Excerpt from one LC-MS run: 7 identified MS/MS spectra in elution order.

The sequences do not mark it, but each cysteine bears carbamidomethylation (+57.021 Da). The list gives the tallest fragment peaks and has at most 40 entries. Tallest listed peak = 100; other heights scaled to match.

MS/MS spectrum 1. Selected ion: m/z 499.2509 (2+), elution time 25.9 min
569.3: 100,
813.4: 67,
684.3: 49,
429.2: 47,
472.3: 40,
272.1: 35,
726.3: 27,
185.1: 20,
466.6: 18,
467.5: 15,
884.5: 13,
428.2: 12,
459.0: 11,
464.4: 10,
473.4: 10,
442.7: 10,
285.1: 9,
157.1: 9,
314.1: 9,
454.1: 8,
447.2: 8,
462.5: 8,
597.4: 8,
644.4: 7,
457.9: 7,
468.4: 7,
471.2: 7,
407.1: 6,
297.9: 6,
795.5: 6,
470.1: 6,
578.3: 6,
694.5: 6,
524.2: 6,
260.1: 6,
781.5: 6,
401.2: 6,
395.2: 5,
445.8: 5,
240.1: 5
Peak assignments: 272.1 y2, 401.2 y3, 472.3 y4, 569.3 y5, 285.1 y5^2, 684.3 y6, 813.4 y7, 407.1 y7^2, 884.5 y8, 442.7 y8^2, 185.1 b2, 314.1 b3, 429.2 b4, 597.4 b6, 726.3 b7, 454.1 y4-18, 157.1 a2 or y1-18, 473.4 y4+i
Ranking: {"LAEDPAEPR": "99%"}
Molecular formula: C42H68N12O16

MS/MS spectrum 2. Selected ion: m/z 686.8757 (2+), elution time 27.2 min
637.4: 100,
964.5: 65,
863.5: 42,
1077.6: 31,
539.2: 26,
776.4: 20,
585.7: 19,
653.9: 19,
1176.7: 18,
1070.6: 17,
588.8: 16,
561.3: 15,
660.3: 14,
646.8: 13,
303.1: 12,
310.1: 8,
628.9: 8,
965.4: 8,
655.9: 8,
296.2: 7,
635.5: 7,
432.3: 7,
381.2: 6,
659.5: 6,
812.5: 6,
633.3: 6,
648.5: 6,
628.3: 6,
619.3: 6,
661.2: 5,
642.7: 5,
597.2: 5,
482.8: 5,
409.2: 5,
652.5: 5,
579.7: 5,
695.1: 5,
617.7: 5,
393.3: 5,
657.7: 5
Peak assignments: 303.1 y2, 432.3 y3, 561.3 y4, 776.4 y6, 863.5 y7, 964.5 y8, 482.8 y8^2, 1077.6 y9, 539.2 y9^2, 1176.7 y10, 588.8 y10^2, 637.4 y11^2, 296.2 b3, 409.2 b4, 812.5 b8, 1070.6 b10, 381.2 a4, 965.4 y8+i
Ranking: {"VPVITSSKEEQR": "99%"}
Molecular formula: C58H101N17O21

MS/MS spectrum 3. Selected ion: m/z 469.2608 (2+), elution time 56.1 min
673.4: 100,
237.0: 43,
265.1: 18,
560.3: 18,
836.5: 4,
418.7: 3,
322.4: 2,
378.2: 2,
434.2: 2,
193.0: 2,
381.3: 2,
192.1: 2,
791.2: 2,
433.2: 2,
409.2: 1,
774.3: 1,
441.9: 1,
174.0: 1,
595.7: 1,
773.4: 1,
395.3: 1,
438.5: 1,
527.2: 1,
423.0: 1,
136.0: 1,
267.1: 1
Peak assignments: 560.3 y4, 673.4 y5, 265.1 b2, 378.2 b3, 237.0 a2
Ranking: {"YTIHYLK": "95%", "TYIHYLK": "5%"}
The order of two neighbouring residues is in doubt.
Molecular formula: C46H68N10O11

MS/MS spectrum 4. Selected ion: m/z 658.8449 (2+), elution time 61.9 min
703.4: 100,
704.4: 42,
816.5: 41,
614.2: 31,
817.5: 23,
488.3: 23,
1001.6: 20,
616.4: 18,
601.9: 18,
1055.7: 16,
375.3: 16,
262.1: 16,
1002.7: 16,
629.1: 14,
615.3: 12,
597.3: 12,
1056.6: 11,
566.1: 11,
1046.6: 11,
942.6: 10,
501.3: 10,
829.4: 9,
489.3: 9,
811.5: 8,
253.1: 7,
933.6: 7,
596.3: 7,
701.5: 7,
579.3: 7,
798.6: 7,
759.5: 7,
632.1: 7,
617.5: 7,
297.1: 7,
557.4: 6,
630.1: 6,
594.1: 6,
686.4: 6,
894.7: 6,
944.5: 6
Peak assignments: 262.1 y2, 375.3 y3, 488.3 y4, 616.4 y5, 703.4 y6, 816.5 y7, 944.5 y8, 1001.6 y9, 566.1 y10^2, 501.3 b5, 614.2 b6, 701.5 b7, 829.4 b8, 942.6 b9, 1055.7 b10, 686.4 y6-17, 798.6 y7-18, 596.3 b6-18, 597.3 b6-17, 811.5 b8-18, 489.3 y4+i, 615.3 b6+i, 617.5 y5+i, 704.4 y6+i, 817.5 y7+i, 1002.7 y9+i, 1056.6 b10+i
Ranking: {"DAEGQISQLLSR": "99%"}
Molecular formula: C54H93N17O21

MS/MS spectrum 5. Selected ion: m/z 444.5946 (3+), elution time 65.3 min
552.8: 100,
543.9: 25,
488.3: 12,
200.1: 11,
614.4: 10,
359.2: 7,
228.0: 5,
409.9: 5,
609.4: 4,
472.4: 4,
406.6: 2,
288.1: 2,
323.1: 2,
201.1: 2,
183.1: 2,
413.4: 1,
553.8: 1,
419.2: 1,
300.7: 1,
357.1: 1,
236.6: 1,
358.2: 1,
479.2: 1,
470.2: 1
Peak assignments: 288.1 y2, 359.2 y3, 472.4 y4, 488.3 y8^2, 552.8 y9^2, 609.4 y10^2, 406.6 y10^3, 228.0 b2, 543.9 y9-18^2, 200.1 a2
Ranking: {"NIELFDKLALR": "99%"}
Molecular formula: C61H102N16O17

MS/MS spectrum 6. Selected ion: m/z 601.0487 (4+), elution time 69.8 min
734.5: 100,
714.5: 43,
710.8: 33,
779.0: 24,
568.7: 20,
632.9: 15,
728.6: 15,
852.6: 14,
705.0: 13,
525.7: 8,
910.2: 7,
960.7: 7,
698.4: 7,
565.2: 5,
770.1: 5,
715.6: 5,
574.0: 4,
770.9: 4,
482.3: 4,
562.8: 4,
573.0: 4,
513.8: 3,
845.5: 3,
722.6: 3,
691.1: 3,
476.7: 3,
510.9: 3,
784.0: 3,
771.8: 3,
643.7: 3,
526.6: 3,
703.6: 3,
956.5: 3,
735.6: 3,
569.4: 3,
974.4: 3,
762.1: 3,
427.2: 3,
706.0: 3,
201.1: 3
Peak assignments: 525.7 y8^2, 632.9 y10^2, 714.5 y11^2, 779.0 y12^2, 852.6 y13^2, 568.7 y13^3, 910.2 y14^2, 960.7 y15^2, 710.8 y17^3, 734.5 y18^3, 201.1 b2, 482.3 b5, 698.4 b7, 845.5 b8, 974.4 b9, 705.0 y17-18^3, 728.6 y18-18^3, 956.5 b9-18
Ranking: {"SIAPITDFEYSQEFFDHVKK": "99%"}
Molecular formula: C112H161N25O34

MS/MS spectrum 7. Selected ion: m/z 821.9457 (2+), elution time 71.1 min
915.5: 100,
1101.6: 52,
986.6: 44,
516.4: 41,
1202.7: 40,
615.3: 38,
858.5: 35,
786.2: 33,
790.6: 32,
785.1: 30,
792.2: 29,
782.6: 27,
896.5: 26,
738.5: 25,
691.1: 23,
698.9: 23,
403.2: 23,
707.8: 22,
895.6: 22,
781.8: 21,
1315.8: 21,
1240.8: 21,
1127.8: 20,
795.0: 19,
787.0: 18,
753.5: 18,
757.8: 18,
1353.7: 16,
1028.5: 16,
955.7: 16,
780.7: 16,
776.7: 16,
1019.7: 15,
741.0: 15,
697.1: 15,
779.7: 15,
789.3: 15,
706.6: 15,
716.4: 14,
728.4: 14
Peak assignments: 403.2 y3, 516.4 y4, 615.3 y5, 858.5 y7, 915.5 y8, 986.6 y9, 1101.6 y10, 1202.7 y11, 1315.8 y12, 728.4 b7, 1028.5 b10, 1240.8 b12, 1353.7 b13, 698.9 y13-18^2
Ranking: {"VEVLTDAGGWVLIDR": "99%"}
Molecular formula: C74H119N19O23

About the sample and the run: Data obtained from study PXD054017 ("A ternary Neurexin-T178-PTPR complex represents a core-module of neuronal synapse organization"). The study covers Mus musculus and Rattus norvegicus. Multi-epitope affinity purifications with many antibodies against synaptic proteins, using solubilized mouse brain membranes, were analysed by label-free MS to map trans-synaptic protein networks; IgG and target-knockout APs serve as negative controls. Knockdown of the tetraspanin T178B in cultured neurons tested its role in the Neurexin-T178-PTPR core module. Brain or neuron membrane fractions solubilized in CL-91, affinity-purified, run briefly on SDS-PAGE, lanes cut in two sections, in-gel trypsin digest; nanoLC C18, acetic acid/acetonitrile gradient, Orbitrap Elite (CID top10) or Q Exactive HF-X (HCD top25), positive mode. Conditions of this sample: material: brain membrane fraction; treatment: affinity purification with anti-TAFA1; method: Orbitrap Elite, CID top10. Peptides were generated by digestion with trypsin. Acquired with CID fragmentation. Expect fragment mass errors of up to 0.5 m/z.